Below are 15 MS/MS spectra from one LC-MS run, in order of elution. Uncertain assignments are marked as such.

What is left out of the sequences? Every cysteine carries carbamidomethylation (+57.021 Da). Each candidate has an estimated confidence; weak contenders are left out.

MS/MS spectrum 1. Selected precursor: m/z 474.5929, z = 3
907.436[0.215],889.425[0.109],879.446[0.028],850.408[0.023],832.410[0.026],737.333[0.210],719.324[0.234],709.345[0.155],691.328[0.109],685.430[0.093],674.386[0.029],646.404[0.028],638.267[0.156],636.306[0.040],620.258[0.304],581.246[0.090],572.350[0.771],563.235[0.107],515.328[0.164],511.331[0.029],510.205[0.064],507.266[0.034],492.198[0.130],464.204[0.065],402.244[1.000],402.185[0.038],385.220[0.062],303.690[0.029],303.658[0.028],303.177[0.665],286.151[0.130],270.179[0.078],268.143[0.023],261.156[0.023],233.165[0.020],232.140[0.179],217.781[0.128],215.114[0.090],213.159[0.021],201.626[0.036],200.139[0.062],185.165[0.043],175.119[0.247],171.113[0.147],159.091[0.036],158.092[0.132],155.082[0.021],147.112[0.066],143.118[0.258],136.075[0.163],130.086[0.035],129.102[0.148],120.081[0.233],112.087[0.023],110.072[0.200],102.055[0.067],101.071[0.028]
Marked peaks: 175.119 -> y1 +R, 232.140 -> y2 +G, 303.177 -> y3 +A, 402.244 -> y4 +V, 201.626 -> y4^2, 515.328 -> y5 +I, 572.350 -> y6 +G, 685.430 -> y7 +L, 510.205 -> b4, 581.246 -> b5 +A, 638.267 -> b6 +G, 737.333 -> b7 +V, 850.408 -> b8 +L, 907.436 -> b9 +G, 158.092 -> y1-17, 215.114 -> y2-17, 286.151 -> y3-17, 385.220 -> y4-17, 492.198 -> b4-18, 563.235 -> b5-18, 620.258 -> b6-18, 719.324 -> b7-18, 832.410 -> b8-18, 889.425 -> b9-18, 102.055 -> a1, 879.446 -> a9, 143.118 -> int(LG-28), 171.113 -> int(LG), 185.165 -> int(VL-28), 213.159 -> int(VL), 270.179 -> int(GVL), 110.072 -> imm H, 112.087 -> imm R-17, 159.091 -> imm W
Top candidate: EGWHAGVLGIVAGR
Assignment confidence: very strong

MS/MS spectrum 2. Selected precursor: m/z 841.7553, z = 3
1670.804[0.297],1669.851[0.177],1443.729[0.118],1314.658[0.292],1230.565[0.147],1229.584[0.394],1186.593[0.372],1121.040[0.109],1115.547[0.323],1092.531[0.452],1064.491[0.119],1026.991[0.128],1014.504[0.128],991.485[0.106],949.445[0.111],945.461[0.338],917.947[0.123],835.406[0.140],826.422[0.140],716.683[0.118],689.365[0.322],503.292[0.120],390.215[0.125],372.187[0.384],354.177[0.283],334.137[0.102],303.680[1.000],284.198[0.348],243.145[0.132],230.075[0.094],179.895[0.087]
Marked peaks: 945.461 -> y8, 1092.531 -> y9 +F, 1229.584 -> y10 +H, 1443.729 -> y12 +TI, 1669.851 -> y14 +PE, 835.406 -> y14^2, 949.445 -> y16^2 +NN, 284.198 -> b3 +IGI, 826.422 -> y14-18^2
Top candidate: IGIIDNNNPETIHFYASSFKDK
Assignment confidence: strong

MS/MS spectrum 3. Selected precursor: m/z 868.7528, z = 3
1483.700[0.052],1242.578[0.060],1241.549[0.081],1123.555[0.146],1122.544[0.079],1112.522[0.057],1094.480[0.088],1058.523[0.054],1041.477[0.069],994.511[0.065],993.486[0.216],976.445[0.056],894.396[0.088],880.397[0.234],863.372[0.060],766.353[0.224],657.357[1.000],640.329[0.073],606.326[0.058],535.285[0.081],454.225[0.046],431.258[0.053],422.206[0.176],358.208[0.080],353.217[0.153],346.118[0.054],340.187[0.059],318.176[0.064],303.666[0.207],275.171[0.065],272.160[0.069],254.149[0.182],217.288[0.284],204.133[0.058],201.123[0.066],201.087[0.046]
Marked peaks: 204.133 -> y2 +GK, 275.171 -> y3 +A, 422.206 -> y4 +M(+15.99), 535.285 -> y5 +I, 606.326 -> y6 +A, 303.666 -> y6^2, 766.353 -> y7 +C, 880.397 -> y8 +N, 993.486 -> y9 +L, 272.160 -> b3 +GIT, 358.208 -> y4-64, 863.372 -> y8-17, 976.445 -> y9-17, 1058.523 -> y10-64, 254.149 -> b3-18, 353.217 -> b4-18, 201.087 -> int(EA), 201.123 -> int(TV), 346.118 -> int(NCA)
Top candidate: GITVFPHVGGSTEEAELNCAIM(+15.99)AGK
Assignment confidence: strong

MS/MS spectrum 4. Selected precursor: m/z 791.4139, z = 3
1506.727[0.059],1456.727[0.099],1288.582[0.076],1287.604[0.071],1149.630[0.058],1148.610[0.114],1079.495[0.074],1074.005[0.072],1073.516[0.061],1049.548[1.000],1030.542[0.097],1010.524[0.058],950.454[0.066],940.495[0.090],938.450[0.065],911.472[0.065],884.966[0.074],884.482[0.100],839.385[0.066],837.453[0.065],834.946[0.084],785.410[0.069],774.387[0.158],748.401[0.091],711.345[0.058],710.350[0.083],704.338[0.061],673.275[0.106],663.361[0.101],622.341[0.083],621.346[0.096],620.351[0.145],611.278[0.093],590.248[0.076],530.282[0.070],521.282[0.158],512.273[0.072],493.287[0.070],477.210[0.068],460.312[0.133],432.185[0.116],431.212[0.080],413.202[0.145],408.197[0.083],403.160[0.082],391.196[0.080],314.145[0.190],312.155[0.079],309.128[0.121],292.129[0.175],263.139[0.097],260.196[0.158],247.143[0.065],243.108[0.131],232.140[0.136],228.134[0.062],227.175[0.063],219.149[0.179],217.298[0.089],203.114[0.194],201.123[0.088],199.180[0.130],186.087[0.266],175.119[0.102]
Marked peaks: 260.196 -> y2 +LK, 460.312 -> y4 +TV, 1049.548 -> y9, 1148.610 -> y10 +V, 1456.727 -> y13 +GNH, 785.410 -> y14^2 +I, 834.946 -> y15^2 +V, 884.482 -> y16^2 +V, 186.087 -> b3 +AGG, 314.145 -> b4 +Q, 477.210 -> b5 +Y, 704.338 -> b7 +QV, 243.108 -> int(GGQ), 309.128 -> int(GNH), 312.155 -> int(VPD), 391.196 -> int(YQV), 408.197 -> int(GNHV)
Top candidate: AGGQYQVVIGNHVPDVYDTVLK
Assignment confidence: very strong

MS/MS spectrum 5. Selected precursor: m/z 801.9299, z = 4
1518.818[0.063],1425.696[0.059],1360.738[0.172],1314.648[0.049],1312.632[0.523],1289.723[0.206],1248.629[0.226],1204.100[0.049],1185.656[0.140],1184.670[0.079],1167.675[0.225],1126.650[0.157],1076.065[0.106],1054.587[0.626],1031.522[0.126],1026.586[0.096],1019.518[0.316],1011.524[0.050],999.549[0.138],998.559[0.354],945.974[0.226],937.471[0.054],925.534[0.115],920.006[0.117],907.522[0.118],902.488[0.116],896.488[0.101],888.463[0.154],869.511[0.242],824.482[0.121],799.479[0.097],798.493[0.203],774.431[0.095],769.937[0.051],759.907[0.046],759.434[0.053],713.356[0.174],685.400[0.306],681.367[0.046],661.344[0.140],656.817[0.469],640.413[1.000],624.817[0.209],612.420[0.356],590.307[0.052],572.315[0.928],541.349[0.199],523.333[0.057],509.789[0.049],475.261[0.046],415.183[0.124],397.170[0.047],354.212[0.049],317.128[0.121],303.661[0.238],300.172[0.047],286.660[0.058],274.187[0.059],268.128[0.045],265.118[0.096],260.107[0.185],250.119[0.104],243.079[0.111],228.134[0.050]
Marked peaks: 274.187 -> y2 +VR, 475.261 -> y4 +NS, 572.315 -> y5 +P, 286.660 -> y5^2, 685.400 -> y6 +L, 798.493 -> y7 +I, 869.511 -> y8 +A, 998.559 -> y9 +E, 1126.650 -> y10 +K, 1289.723 -> y11 +Y, 1360.738 -> y12 +A, 1518.818 -> y14 +SA, 759.907 -> y14^2, 888.463 -> y16^2 +EQ, 945.974 -> y17^2 +D, 1019.518 -> y18^2 +F, 1076.065 -> y19^2 +L, 541.349 -> b5, 640.413 -> b6 +V, 925.534 -> b9 +PST, 1054.587 -> b10 +E, 1167.675 -> b11 +L, 1204.100 -> b22^2, 937.471 -> y17-17^2, 523.333 -> b5-18, 907.522 -> b9-18, 1031.522 -> b19-17^2, 612.420 -> a6, 1026.586 -> a10, 415.183 -> int(PSTE)
Top candidate: VRVVSVPSTELFDEQSAAYKEAILPNSVR
Assignment confidence: very strong

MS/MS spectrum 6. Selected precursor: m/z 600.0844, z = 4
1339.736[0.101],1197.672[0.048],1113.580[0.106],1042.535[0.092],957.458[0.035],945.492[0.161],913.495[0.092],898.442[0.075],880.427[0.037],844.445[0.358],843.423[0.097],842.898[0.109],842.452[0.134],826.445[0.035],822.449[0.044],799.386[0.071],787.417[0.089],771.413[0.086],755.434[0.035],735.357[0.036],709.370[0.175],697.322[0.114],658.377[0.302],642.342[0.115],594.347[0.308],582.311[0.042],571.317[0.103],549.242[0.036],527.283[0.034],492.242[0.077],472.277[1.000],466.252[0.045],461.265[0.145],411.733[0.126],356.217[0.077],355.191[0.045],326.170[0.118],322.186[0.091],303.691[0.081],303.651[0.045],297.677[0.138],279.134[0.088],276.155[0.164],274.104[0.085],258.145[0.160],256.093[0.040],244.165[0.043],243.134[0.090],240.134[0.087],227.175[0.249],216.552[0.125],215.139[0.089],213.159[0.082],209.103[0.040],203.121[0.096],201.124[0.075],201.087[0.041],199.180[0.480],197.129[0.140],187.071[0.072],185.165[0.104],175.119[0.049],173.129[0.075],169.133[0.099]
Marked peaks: 276.155 -> y2 +EK, 472.277 -> y4 +PV, 658.377 -> y6 +SV, 787.417 -> y7 +E, 844.445 -> y8 +G, 945.492 -> y9 +T, 227.175 -> b2 +LL, 356.217 -> b3 +E, 1197.672 -> b11, 1339.736 -> b13 +AA, 258.145 -> y2-18, 199.180 -> a2, 169.133 -> int(VP-28), 173.129 -> int(SL-28), 187.071 -> int(GE), 197.129 -> int(VP), 201.087 -> int(EA), 201.124 -> int(SL), 215.139 -> int(LT), 243.134 -> int(LE), 256.093 -> int(GES-18), 274.104 -> int(GES), 326.170 -> int(PVE)
Top candidate: LLEAASLKIEEAALTGESVPVEK
Assignment confidence: strong

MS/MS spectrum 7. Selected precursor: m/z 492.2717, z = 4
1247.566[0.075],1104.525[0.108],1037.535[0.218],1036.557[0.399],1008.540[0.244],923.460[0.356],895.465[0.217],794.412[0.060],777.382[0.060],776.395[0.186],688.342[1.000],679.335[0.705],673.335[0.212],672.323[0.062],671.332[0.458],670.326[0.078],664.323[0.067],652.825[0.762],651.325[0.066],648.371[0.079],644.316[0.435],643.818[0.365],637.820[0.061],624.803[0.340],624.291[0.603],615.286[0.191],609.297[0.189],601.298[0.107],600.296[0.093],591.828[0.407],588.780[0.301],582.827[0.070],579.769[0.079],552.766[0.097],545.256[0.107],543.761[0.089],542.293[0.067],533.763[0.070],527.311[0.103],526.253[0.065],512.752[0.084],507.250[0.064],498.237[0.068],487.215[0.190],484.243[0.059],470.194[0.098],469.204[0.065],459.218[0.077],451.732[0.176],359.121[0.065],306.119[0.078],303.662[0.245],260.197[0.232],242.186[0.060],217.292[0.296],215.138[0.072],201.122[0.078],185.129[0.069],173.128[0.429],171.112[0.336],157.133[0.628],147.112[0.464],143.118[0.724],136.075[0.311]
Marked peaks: 147.112 -> y1 +K, 260.197 -> y2 +L, 527.311 -> y8^2, 591.828 -> y9^2 +E, 648.371 -> y10^2 +I, 185.129 -> b2 +AI, 542.293 -> b5 +KDN, 671.332 -> b6 +E, 242.186 -> y2-18, 582.827 -> y9-18^2, 157.133 -> a2
Top candidate: AIKDNEIETIREFFLK
Assignment confidence: strong

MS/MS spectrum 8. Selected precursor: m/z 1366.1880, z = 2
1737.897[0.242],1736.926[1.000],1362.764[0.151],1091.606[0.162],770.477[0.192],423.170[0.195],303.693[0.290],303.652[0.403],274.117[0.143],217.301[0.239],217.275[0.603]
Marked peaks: 770.477 -> y8, 1091.606 -> y11 +YSA, 1362.764 -> y14 +GTL, 1736.926 -> y17 +PNY, 423.170 -> b3 +QYM, 274.117 -> b2-18
Top candidate: QYMVTVGTDPNYGTLYSASLGGPVIK
Assignment confidence: weak

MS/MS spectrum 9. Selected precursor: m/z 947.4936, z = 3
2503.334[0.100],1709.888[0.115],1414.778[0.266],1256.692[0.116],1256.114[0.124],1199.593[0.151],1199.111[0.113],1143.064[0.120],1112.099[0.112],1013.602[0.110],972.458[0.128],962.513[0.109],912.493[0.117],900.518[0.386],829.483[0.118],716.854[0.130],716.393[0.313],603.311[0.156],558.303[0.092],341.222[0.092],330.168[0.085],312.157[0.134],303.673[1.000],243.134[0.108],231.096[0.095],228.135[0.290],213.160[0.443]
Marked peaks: 603.311 -> y5, 716.393 -> y6 +L, 829.483 -> y7 +L, 900.518 -> y8 +A, 1013.602 -> y9 +L, 1414.778 -> y14, 1709.888 -> y17 +GTH, 962.513 -> y19^2 +TI, 1112.099 -> y22^2 +GLE, 213.160 -> b2 +VL, 228.135 -> int(LN), 231.096 -> int(ET), 243.134 -> int(LE)
Top candidate: VLEEM(+15.99)GLETIGTHGTTAALALLNDQVK
Assignment confidence: strong

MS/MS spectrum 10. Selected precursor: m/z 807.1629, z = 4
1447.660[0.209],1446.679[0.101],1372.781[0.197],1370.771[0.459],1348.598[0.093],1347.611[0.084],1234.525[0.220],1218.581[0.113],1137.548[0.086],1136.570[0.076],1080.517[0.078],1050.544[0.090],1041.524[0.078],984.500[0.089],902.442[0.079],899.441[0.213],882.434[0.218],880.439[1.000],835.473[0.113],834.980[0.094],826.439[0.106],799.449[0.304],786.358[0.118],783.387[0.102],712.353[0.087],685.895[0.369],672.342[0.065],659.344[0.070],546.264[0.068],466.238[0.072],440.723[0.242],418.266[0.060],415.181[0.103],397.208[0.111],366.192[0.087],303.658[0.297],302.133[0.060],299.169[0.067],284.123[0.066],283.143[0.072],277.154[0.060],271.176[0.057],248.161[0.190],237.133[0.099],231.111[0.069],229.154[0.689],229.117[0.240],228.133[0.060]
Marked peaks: 397.208 -> y3 +SYK, 299.169 -> y5^2 +TV, 712.353 -> y6 +D, 783.387 -> y7 +A, 880.439 -> y8 +P, 440.723 -> y8^2, 1050.544 -> y10 +GI, 786.358 -> b8, 899.441 -> b9 +L, 284.123 -> int(PAD)
Top candidate: LAEASAQDLITWSDGKAFVATGIPADTVSYK
Assignment confidence: strong

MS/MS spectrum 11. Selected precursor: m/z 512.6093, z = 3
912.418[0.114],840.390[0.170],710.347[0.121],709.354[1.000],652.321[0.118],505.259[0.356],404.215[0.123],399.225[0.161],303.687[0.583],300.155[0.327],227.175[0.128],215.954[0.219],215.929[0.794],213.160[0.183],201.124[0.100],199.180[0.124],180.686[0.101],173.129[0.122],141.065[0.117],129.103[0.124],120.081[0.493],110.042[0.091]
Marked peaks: 404.215 -> y4, 505.259 -> y5 +T, 652.321 -> y6 +F, 709.354 -> y7 +G, 840.390 -> y8 +M, 300.155 -> b3 +ADL, 399.225 -> b4 +V, 129.103 -> y1-18, 199.180 -> int(LL-28), 213.160 -> int(LV), 227.175 -> int(LL), 120.081 -> imm F
Top candidate: ADLVLLAMGFTGAEK
Assignment confidence: very strong

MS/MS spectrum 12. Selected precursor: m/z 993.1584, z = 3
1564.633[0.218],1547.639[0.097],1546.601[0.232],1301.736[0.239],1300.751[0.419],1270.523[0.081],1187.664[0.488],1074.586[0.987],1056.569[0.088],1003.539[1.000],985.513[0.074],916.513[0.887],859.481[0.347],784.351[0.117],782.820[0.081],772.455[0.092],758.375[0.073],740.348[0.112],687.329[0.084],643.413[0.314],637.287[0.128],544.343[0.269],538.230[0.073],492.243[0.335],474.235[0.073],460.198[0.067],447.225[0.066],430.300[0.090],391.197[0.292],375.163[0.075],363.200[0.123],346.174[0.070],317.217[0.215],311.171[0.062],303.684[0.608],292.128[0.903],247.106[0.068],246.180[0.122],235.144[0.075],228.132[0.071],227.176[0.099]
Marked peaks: 246.180 -> y2 +VK, 317.217 -> y3 +A, 430.300 -> y4 +L, 544.343 -> y5 +N, 643.413 -> y6 +V, 772.455 -> y7 +E, 859.481 -> y8 +S, 916.513 -> y9 +G, 1003.539 -> y10 +S, 1074.586 -> y11 +A, 1187.664 -> y12 +L, 1300.751 -> y13 +L, 292.128 -> b3 +GAY, 391.197 -> b4 +V, 492.243 -> b5 +T, 784.351 -> b7 +YE, 1564.633 -> b14, 985.513 -> y10-18, 1056.569 -> y11-18, 474.235 -> b5-18, 637.287 -> b6-18, 363.200 -> a4, 227.176 -> int(IL), 228.132 -> int(NL)
Top candidate: GAYVTYETDSDFNTILLASGSEVNLAVK
Assignment confidence: very strong

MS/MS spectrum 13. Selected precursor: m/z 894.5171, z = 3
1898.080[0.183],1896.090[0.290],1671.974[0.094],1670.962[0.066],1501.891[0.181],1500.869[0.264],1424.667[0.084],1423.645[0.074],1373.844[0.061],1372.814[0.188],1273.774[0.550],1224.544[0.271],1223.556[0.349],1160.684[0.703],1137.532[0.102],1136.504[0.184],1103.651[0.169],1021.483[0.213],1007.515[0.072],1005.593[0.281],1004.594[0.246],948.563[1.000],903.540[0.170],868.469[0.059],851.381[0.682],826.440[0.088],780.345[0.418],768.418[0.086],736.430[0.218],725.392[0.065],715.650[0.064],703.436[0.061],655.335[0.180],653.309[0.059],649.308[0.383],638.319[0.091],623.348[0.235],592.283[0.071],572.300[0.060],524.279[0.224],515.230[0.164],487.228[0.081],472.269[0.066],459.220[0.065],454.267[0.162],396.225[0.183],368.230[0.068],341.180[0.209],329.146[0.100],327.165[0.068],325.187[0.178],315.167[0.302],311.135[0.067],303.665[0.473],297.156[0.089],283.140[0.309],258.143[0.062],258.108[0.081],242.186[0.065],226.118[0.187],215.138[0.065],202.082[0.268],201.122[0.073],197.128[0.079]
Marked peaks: 703.436 -> y6, 903.540 -> y8 +TV, 1004.594 -> y9 +T, 1103.651 -> y10 +V, 1160.684 -> y11 +G, 1273.774 -> y12 +I, 1372.814 -> y13 +V, 1896.090 -> y18, 948.563 -> y18^2, 202.082 -> b2 +NS, 315.167 -> b3 +L, 459.220 -> b5 +SG, 572.300 -> b6 +L, 297.156 -> b3-18, 655.335 -> b7-18, 768.418 -> b8-18, 258.143 -> int(LSG), 283.140 -> int(PQG), 396.225 -> int(IPQG), 524.279 -> int(PQGIQ), 623.348 -> int(PQGIQV), 1005.593 -> y9 iso1
Top candidate: NSLSGLTIPQGIQVIGVTTVSEVLKK
Assignment confidence: strong
Apparently also in the isolation window: EAGAWPVQFGTITVSDGIAMGTQGMR/3 at m/z 894.10, with 258.108 -> b3, 329.146 -> b4, 592.283 -> y5, 649.308 -> y6, 780.345 -> y7, 851.381 -> y8, 1021.483 -> y10

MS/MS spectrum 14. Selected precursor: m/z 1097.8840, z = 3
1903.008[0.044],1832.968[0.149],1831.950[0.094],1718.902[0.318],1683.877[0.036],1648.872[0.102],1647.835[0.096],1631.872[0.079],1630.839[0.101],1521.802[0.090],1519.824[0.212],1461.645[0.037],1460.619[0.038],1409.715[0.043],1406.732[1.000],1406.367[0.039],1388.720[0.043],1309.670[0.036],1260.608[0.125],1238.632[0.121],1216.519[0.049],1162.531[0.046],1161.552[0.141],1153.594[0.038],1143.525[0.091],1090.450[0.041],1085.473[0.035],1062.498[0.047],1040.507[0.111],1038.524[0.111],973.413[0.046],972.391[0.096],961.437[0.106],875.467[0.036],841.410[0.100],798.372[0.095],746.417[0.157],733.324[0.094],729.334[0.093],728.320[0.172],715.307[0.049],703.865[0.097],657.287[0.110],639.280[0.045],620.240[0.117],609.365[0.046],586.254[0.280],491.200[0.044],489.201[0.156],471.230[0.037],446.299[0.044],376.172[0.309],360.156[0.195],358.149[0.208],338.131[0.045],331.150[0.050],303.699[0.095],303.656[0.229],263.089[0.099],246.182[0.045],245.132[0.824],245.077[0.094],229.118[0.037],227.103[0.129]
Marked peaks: 246.182 -> y2 +VK, 446.299 -> y4 +TV, 609.365 -> y5 +Y, 746.417 -> y6 +H, 875.467 -> y7 +E, 1038.524 -> y8 +Y, 1238.632 -> y10 +SL, 1309.670 -> y11 +A, 1406.732 -> y12 +P, 703.865 -> y12^2, 1519.824 -> y13 +L, 1718.902 -> y15 +AQ, 1903.008 -> y17 +AI, 245.132 -> b2 +IM, 376.172 -> b3 +M, 733.324 -> b6 +IDE, 1090.450 -> b9 +PEM, 1460.619 -> b13, 1388.720 -> y12-18, 1630.839 -> y14-17, 715.307 -> b6-18, 227.103 -> int(EP), 229.118 -> int(ID), 245.077 -> int(DE), 263.089 -> int(MM), 360.156 -> int(MID), 471.230 -> int(PEML), 489.201 -> int(MIDE), 491.200 -> int(MMID), 586.254 -> int(PEMLD), 657.287 -> int(PEMLDA)
Top candidate: IMMIDEPEMLDAAIAQLPASLYEHYTVVK
Assignment confidence: very strong

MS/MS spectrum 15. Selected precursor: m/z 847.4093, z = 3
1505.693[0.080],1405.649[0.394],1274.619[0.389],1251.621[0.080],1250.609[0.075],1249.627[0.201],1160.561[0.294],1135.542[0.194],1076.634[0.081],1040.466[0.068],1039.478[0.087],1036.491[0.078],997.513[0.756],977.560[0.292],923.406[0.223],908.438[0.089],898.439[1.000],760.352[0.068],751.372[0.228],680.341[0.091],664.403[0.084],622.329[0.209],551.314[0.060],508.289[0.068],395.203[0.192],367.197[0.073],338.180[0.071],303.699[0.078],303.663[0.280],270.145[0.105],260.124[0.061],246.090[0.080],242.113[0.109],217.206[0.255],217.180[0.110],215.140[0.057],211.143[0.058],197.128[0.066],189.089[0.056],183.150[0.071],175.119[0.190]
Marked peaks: 175.119 -> y1 +R, 338.180 -> y2 +Y, 395.203 -> y3 +G, 508.289 -> y4 +L, 622.329 -> y5 +N, 751.372 -> y6 +E, 898.439 -> y7 +F, 997.513 -> y8 +V, 1160.561 -> y9 +Y, 1274.619 -> y10 +N, 1405.649 -> y11 +M, 189.089 -> b2 +TS, 260.124 -> b3 +A, 760.352 -> b8, 923.406 -> b9 +Y, 1036.491 -> b10 +L, 1135.542 -> b11 +V, 242.113 -> b3-18, 246.090 -> int(MN)
Top candidate: TSAATEAQYLVMNYVFENLGYR
Assignment confidence: very strong

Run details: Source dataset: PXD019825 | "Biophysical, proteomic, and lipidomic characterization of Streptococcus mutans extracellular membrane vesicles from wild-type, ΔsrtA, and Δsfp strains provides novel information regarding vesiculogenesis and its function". Sample from Streptococcus mutans serotype C. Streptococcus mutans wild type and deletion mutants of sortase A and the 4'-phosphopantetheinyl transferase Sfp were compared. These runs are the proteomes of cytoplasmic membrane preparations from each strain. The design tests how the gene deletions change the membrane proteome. Recorded for this sample: material: cytoplasmic membrane; medium: Terleckyj defined medium; genotype: wild type. Proteolysis was carried out with trypsin. Mass spectrometer used: Q Exactive HF.